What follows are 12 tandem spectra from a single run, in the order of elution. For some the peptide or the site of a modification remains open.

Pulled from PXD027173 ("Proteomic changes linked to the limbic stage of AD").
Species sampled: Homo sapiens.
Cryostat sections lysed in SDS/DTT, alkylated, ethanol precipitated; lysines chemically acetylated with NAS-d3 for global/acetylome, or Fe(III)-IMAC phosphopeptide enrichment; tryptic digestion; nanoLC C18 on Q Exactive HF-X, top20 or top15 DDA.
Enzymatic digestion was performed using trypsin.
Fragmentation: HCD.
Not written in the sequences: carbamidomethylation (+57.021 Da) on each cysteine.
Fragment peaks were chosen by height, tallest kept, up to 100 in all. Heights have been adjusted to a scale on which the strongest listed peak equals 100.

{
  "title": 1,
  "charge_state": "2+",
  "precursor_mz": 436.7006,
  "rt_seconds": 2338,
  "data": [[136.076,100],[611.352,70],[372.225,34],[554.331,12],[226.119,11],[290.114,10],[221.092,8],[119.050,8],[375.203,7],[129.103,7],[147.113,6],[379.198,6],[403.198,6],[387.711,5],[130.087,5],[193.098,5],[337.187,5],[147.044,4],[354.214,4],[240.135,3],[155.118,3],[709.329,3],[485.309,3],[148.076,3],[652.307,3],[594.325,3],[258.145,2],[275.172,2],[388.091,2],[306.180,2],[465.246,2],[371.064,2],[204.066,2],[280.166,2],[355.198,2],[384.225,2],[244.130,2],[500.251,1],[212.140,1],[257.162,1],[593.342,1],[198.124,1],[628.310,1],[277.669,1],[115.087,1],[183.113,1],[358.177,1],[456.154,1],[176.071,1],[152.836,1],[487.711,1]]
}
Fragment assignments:
y1-18: 129.103
y1-17: 130.087
immonium Y: 136.076
y1: 147.113
a2: 193.098
int. PQ-28: 198.124
b2: 221.092
int. PQ: 226.119
y2-18: 257.162
y2-17: 258.145
y2: 275.172
y5-98^2+: 277.669
b3-98: 290.114
y6-98^2+: 306.180
y3-18: 354.214
y3-17: 355.198
y3: 372.225
parent-98^2+: 387.711
b3: 388.091
b4-98: 403.198
y4: 485.309
b5-98: 500.251
y5-98: 554.331
y6-98: 611.352
b6-98: 628.310
y5: 652.307
y6: 709.329
Likeliest peptide: YGS(ph)LPQK
Certainty: 0.99
Close rivals: n/a

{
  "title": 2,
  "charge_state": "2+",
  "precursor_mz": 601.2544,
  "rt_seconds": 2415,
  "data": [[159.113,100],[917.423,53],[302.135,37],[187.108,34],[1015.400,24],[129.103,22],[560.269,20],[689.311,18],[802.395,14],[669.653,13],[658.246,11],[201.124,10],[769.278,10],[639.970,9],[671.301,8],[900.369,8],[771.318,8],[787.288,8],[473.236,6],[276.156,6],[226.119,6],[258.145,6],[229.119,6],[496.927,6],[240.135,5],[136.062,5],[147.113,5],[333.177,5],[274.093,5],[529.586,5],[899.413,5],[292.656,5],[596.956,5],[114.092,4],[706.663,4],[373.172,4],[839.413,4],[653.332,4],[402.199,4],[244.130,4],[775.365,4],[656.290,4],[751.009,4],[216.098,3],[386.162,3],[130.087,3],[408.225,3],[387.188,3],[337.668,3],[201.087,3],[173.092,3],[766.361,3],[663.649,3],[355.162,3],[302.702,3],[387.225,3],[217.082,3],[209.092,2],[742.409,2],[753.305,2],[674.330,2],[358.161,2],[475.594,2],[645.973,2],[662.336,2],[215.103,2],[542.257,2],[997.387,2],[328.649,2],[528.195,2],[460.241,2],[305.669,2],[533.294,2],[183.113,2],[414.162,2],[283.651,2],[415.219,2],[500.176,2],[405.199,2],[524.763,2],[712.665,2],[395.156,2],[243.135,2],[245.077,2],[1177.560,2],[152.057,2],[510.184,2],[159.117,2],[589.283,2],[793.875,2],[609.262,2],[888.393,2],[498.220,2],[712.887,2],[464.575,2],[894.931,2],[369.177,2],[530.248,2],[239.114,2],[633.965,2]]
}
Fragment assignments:
y1-18: 129.103
y1-17: 130.087
y1: 147.113
a2: 159.113
b2: 187.108
int. DL-28: 201.124
int. VD: 215.103
int. ES: 217.082
int. DL: 229.119
int. LE: 243.135
y2-18: 258.145
y2: 276.156
b3: 302.135
y3: 333.177
int. DLE: 358.161
a4: 387.225
y4-98: 402.199
b4: 415.219
y5-98: 473.236
y4: 500.176
y6-98: 560.269
y6: 658.246
y7-98: 689.311
y7-18: 769.278
y7: 787.288
y8-98: 802.395
y8: 900.369
y9-98: 917.423
y9-18: 997.387
y9: 1015.400
Likeliest peptide: SVDLESAS(ph)GEK
Certainty: 0.98
Close rivals: n/a

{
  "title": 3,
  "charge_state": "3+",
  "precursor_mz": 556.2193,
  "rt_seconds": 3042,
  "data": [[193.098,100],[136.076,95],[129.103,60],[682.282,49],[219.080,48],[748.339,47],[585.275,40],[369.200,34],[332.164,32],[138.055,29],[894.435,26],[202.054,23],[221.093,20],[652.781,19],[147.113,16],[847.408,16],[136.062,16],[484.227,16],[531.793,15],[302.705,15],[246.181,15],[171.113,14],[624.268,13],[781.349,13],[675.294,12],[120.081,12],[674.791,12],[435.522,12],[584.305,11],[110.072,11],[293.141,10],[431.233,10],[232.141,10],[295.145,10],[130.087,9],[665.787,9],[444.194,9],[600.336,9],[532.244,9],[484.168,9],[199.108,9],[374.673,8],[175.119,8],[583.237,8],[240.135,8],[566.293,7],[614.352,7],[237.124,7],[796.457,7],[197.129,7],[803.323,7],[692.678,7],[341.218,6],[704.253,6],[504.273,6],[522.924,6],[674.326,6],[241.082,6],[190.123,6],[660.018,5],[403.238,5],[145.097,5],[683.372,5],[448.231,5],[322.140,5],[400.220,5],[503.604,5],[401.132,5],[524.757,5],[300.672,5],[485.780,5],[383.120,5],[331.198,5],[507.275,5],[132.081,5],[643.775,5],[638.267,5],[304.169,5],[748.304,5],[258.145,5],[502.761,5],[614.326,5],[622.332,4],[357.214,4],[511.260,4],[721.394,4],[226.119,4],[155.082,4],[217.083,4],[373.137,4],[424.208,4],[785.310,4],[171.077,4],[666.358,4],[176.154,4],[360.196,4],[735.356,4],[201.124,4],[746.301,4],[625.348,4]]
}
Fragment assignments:
immonium H: 110.072
immonium Y: 136.076
y1: 175.119
a2: 193.098
b2: 221.093
y2: 232.141
y5^2+: 293.141
b3: 322.140
y3: 369.200
y6^2+: 374.673
y7^2+: 424.208
y4: 484.227
y9^2+: 532.244
y5: 585.275
y11-98^2+: 624.268
y12-98^2+: 674.791
y12-98^2+ isotope: 675.294
y6: 748.339
y7: 847.408
Likeliest peptide: GYTS(ph)DSEVYTDHGR
Certainty: 0.95
Close rivals: n/a

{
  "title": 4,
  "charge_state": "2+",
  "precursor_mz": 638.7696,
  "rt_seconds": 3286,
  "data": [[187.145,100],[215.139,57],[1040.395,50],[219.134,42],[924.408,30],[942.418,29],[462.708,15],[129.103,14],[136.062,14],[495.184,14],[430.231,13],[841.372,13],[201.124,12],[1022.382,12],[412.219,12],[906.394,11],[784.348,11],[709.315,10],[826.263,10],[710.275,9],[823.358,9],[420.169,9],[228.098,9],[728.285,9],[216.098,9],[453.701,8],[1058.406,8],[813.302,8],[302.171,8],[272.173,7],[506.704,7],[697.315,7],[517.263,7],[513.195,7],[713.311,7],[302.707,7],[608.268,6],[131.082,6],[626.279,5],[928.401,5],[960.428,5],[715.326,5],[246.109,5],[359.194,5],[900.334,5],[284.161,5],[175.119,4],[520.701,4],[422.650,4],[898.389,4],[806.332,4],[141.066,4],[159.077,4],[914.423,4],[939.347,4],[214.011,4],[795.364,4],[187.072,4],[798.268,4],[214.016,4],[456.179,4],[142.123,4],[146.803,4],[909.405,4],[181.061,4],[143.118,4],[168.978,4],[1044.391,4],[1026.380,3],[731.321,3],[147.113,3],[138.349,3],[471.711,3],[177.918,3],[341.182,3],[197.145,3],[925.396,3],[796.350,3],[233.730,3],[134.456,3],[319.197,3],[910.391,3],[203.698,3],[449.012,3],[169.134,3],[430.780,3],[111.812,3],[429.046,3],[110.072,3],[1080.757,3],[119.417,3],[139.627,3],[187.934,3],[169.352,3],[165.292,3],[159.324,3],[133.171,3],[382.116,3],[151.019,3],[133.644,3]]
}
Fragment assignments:
int. GT-28: 131.082
int. GT-18: 141.066
int. GT: 159.077
a2: 187.145
y2-18: 201.124
b2: 215.139
int. SQ: 216.098
y2: 219.134
int. SGT-18: 228.098
int. SGT: 246.109
b3-18: 284.161
b3: 302.171
y4-18: 359.194
b4-18: 412.219
b4: 430.231
b5: 517.263
b7-98: 715.326
b7: 813.302
b8: 900.334
b9-18: 939.347
b10-98: 960.428
b10-18: 1040.395
y10-18: 1044.391
b10: 1058.406
Likeliest peptide: TLSQSS(ph)ESGTLS
Certainty: 0.90
Close rivals: n/a

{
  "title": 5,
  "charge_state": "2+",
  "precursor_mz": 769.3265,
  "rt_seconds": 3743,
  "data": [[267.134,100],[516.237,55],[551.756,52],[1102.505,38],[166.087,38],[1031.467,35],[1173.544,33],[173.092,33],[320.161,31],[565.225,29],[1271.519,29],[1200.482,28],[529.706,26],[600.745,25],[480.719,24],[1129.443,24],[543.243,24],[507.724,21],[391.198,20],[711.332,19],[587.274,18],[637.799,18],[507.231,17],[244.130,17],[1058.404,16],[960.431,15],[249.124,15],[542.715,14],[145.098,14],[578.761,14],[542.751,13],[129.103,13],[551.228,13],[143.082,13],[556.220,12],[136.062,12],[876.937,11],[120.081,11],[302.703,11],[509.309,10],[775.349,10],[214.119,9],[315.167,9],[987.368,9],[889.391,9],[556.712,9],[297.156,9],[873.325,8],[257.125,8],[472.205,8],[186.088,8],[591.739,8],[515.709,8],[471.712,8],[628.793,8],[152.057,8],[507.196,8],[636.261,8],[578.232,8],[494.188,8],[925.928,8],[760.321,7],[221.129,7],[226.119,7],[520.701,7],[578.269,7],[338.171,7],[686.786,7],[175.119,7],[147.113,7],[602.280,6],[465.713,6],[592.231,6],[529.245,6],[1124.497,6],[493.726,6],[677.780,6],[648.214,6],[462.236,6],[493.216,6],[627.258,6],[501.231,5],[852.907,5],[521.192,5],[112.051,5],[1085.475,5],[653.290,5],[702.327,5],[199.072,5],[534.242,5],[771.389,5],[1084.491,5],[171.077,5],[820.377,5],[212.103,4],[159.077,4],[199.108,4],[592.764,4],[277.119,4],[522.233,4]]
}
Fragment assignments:
immonium F: 120.081
int. AA: 143.082
int. AT-28: 145.098
b2: 159.077
y1: 166.087
int. AT: 173.092
int. NA: 186.088
int. AAA: 214.119
int. PQ: 226.119
int. AAT: 244.130
y2-18: 249.124
int. NAA: 257.125
y2: 267.134
int. AAAT: 315.167
y3-18: 320.161
y3: 338.171
y4-18: 391.198
y5-18: 462.236
b10-98^2+: 480.719
b5-98: 493.216
b9^2+: 494.188
b11-98^2+: 516.237
b10-18^2+: 520.701
b10-17^2+: 521.192
b10^2+: 529.706
b12-98^2+: 551.756
b11-18^2+: 556.220
b11-17^2+: 556.712
b11^2+: 565.225
b13-98^2+: 587.274
b12-18^2+: 591.739
b12-17^2+: 592.231
b12^2+: 600.745
b13-18^2+: 627.258
b13^2+: 636.261
b14-98^2+: 637.799
b6: 648.214
b14-18^2+: 677.780
b14^2+: 686.786
parent-18^2+: 760.321
b8-98: 775.349
b8: 873.325
b9-98: 889.391
b10-98: 960.431
b9: 987.368
b11-98: 1031.467
b10: 1058.404
b12-98: 1102.505
b11: 1129.443
b13-98: 1173.544
b12: 1200.482
b13: 1271.519
Likeliest peptide: TGS(ph)QHGPQNAAAATF
Certainty: 0.85
Close rivals: T(ph)GSQHGPQNAAAATF (0.10)
Positional isomers that this scan does not fully resolve.

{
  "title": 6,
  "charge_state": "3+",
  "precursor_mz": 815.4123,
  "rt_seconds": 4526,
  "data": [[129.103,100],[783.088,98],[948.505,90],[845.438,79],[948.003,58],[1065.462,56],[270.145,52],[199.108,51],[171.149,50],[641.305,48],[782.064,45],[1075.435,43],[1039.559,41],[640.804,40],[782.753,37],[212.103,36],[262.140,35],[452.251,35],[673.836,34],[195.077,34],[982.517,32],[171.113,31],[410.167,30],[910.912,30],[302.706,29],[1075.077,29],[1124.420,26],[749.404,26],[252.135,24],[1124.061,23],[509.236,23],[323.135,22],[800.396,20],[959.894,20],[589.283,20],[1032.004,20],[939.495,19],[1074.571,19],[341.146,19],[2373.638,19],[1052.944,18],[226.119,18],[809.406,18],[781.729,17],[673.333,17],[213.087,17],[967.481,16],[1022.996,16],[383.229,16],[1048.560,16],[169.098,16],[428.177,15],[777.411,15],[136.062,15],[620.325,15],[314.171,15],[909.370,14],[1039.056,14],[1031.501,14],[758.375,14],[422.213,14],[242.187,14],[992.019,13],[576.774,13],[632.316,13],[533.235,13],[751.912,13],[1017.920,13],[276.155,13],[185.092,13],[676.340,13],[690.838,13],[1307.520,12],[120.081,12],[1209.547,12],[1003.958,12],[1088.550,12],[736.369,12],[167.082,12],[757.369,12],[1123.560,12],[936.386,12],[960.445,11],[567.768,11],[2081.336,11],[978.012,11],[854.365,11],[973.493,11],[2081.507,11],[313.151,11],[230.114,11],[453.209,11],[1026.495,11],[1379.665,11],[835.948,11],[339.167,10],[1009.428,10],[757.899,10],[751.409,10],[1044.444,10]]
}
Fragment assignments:
a2: 171.113
b2: 199.108
b3-18: 252.135
y2: 262.140
b3: 270.145
int. PQS: 313.151
b4: 383.229
b5-98: 452.251
y6: 620.325
b13^2+: 736.369
b14-98^2+: 751.409
b14-98^2+ isotope: 751.912
y21^3+: 781.729
y21^3+ isotope: 782.064
parent-98^3+: 782.753
parent-98^3+ isotope: 783.088
b14^2+: 800.396
parent-18^3+: 809.406
y8: 845.438
y17-17^2+: 939.495
y17^2+: 948.003
y17^2+ isotope: 948.505
y9: 973.493
y18-98^2+: 982.517
y18-17^2+: 1022.996
b19-18^2+: 1026.495
y18^2+: 1031.501
y18^2+ isotope: 1032.004
y19-98^2+: 1039.056
y20-98^2+: 1074.571
y20-98^2+ isotope: 1075.077
y20^2+: 1123.560
y20^2+ isotope: 1124.061
Likeliest peptide: TPALS(ph)PQRPLTTQQPQSGTLKD
Certainty: 0.90
Close rivals: n/a

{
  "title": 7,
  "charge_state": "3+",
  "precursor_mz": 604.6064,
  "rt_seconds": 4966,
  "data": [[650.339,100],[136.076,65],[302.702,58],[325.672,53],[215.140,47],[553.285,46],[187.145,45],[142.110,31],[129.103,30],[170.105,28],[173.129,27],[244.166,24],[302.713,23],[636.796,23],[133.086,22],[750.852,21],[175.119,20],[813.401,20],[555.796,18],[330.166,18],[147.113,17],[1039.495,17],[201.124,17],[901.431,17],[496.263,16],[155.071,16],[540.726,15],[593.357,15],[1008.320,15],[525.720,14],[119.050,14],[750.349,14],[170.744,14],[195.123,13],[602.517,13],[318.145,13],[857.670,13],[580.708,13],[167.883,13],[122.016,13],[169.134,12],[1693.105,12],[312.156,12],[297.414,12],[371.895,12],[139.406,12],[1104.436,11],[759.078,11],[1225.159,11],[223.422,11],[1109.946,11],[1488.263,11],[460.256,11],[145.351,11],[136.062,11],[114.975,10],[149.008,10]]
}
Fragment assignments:
immonium Y: 136.076
y1: 175.119
a2: 187.145
b2: 215.140
b3-18: 312.156
int. YPG: 318.145
y6^2+: 325.672
b3: 330.166
y4: 496.263
y5: 553.285
y6: 650.339
y13-98^2+: 750.349
y13-98^2+ isotope: 750.852
y7: 813.401
b8-98: 901.431
y9: 1039.495
Likeliest peptide: LTDLYS(ph)PEYPGPSHR
Certainty: 0.99
Close rivals: n/a

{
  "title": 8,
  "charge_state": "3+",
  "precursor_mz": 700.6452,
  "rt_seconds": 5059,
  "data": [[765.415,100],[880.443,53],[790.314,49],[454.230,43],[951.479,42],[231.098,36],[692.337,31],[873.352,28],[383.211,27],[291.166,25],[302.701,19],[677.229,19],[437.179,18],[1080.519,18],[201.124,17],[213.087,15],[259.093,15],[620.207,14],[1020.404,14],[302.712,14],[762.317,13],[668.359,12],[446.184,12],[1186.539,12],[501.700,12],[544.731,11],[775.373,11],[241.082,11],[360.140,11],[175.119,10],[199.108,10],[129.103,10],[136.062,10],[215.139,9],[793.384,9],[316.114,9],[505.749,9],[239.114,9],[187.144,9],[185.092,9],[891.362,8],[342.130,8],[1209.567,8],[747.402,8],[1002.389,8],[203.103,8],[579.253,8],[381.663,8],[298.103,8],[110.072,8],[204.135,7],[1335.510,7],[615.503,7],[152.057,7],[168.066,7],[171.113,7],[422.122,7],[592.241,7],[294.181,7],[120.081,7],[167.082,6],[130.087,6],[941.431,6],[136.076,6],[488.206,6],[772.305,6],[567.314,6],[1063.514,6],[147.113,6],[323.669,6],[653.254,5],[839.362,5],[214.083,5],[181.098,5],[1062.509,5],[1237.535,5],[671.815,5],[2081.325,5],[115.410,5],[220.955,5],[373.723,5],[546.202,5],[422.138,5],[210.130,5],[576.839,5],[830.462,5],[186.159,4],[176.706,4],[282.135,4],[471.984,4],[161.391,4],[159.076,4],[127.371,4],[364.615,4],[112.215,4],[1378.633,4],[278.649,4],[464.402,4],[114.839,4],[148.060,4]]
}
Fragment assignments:
immonium H: 110.072
y1-18: 129.103
y1-17: 130.087
immonium Y: 136.076
y1: 147.113
int. GI: 171.113
int. PT-18: 181.098
int. DP-28: 185.092
int. IT-28: 187.144
int. PT: 199.108
int. TE-28: 203.103
y2: 204.135
int. DP: 213.087
int. IT: 215.139
int. TE: 231.098
b2: 239.114
int. EE-18: 241.082
int. EE: 259.093
y3: 291.166
int. EAD-18: 298.103
int. EAD: 316.114
int. TEE-18: 342.130
int. TEE: 360.140
y7^2+: 383.211
b8-18^2+: 437.179
b8^2+: 446.184
y4: 454.230
b9-18^2+: 501.700
y5: 567.314
b6-98: 579.253
b5: 620.207
y6: 668.359
b6: 677.229
b7-98: 692.337
y7-18: 747.402
a7: 762.317
y7: 765.415
b7-18: 772.305
b7: 790.314
b8-98: 793.384
b8-18: 873.352
y8: 880.443
b8: 891.362
y9: 951.479
b9-18: 1002.389
b9: 1020.404
y10-18: 1062.509
y10-18 isotope: 1063.514
y10: 1080.519
y11: 1209.567
b12-98: 1237.535
b12: 1335.510
Likeliest peptide: THS(ph)VN(deam)GITEEADPTIYSGK
Certainty: 0.90
Close rivals: n/a

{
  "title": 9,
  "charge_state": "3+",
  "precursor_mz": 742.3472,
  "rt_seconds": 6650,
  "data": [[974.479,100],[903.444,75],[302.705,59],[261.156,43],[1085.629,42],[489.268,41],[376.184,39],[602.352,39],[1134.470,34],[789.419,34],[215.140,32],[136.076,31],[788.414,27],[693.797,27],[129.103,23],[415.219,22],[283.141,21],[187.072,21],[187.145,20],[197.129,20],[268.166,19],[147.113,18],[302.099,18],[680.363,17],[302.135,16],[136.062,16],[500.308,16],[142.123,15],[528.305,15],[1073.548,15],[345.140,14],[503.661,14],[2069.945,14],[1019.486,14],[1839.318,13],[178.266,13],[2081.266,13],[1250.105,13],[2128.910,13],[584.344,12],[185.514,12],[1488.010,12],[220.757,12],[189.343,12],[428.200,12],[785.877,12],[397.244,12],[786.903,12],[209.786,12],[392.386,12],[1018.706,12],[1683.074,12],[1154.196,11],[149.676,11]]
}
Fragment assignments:
y1-18: 129.103
y1: 147.113
int. AD: 187.072
a2: 187.145
b2-18: 197.129
b2: 215.140
y2: 261.156
b3-18: 268.166
int. DGE: 302.099
int. TAE: 302.135
y3: 376.184
b4: 415.219
y4: 489.268
a5: 500.308
b5: 528.305
y5-18: 584.344
y5: 602.352
y7: 788.414
y8: 903.444
y9: 974.479
y10: 1073.548
b11-18: 1134.470
Likeliest peptide: LTAELST(ph)PDGSVADGEILDNK
Certainty: 0.70
Close rivals: LTAELS(ph)TPDGSVADGEILDNK (0.20)
Positional isomers that this scan does not fully resolve.

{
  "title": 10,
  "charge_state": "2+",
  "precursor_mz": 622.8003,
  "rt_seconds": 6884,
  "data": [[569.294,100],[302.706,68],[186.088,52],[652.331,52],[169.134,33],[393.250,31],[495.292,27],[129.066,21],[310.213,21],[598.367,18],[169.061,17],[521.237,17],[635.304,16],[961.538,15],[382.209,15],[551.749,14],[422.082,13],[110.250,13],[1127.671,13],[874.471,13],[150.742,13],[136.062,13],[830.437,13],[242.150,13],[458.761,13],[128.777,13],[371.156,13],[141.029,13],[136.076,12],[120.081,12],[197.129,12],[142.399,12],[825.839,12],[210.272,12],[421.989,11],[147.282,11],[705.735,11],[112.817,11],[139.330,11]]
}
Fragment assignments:
b2-17: 169.061
b2: 186.088
y2-18: 242.150
int. PVL: 310.213
b4: 382.209
b5: 495.292
y5: 569.294
y6-98: 652.331
y9-98: 961.538
Likeliest peptide: GQPVLT(ph)PPDQL
Certainty: 0.85
Close rivals: n/a

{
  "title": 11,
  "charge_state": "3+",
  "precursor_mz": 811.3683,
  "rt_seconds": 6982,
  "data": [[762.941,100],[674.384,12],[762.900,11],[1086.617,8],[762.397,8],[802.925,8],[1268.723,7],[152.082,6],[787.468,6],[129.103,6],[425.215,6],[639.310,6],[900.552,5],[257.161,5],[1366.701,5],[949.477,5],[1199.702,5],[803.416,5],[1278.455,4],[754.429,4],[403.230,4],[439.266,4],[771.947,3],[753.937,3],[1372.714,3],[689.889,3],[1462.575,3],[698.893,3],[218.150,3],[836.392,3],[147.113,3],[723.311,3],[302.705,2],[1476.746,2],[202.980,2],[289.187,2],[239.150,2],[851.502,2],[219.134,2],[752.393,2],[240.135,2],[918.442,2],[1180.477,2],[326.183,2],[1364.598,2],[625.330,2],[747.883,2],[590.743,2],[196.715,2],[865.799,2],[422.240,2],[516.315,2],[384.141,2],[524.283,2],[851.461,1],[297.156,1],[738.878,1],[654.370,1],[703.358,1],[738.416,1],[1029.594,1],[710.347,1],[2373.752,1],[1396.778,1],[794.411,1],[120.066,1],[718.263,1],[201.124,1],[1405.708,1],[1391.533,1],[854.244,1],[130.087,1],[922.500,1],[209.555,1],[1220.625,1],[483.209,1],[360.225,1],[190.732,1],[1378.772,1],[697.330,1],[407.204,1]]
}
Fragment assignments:
y1: 120.066
y2-18: 201.124
y2: 219.134
b4-18: 407.204
b4: 425.215
b11-98^2+: 590.743
b11-98: 1180.477
b11: 1278.455
b13-98: 1364.598
b12: 1391.533
b13: 1462.575
Likeliest peptide: HSSLPTES(ph)DEDIAPAQQVDIVT
Certainty: 0.65
Close rivals: HSSLPT(ph)ESDEDIAPAQQVDIVT (0.25)
Positional isomers that this scan does not fully resolve.

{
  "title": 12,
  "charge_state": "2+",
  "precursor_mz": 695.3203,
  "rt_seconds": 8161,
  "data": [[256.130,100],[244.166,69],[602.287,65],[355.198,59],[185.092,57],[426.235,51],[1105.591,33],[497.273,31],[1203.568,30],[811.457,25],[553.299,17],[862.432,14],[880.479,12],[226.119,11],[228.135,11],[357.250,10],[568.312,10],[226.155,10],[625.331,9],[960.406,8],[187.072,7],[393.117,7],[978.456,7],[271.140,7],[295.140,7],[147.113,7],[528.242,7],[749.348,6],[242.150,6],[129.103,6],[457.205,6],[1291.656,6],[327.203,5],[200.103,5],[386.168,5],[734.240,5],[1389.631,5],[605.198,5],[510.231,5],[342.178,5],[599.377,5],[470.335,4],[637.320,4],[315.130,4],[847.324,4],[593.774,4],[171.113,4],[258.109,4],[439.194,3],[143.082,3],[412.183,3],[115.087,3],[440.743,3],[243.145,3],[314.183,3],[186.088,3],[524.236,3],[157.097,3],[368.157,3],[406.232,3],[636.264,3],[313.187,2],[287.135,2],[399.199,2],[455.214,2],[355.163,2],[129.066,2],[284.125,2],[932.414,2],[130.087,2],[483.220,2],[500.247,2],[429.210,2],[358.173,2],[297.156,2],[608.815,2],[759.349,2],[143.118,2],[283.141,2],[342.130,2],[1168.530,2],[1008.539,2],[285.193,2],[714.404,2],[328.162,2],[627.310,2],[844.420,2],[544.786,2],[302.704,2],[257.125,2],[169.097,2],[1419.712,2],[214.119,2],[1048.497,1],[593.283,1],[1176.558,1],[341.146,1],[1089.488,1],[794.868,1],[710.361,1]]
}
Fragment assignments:
y1-18: 129.103
y1-17: 130.087
y1: 147.113
b2: 187.072
int. PQ: 226.119
y2-18: 226.155
y2: 244.166
a3: 256.130
b3: 284.125
int. PDE: 342.130
int. EPQ: 355.163
y3: 357.250
int. PQS(ph): 393.117
y7^2+: 406.232
b4: 412.183
y8-98^2+: 440.743
int. PDEL: 455.214
y4: 470.335
y10-98^2+: 553.299
y10-18^2+: 593.283
y10-17^2+: 593.774
y5: 599.377
y10^2+: 602.287
int. PQS(ph)PD: 605.198
y6: 714.404
int. PQS(ph)PDE: 734.240
y7: 811.457
y8-98: 880.479
y8: 978.456
y9-98: 1008.539
b10-98: 1048.497
y9-17: 1089.488
y10-98: 1105.591
y10: 1203.568
parent: 1389.631
Likeliest peptide: GEPQS(ph)PDELLPK
Certainty: 0.99
Close rivals: n/a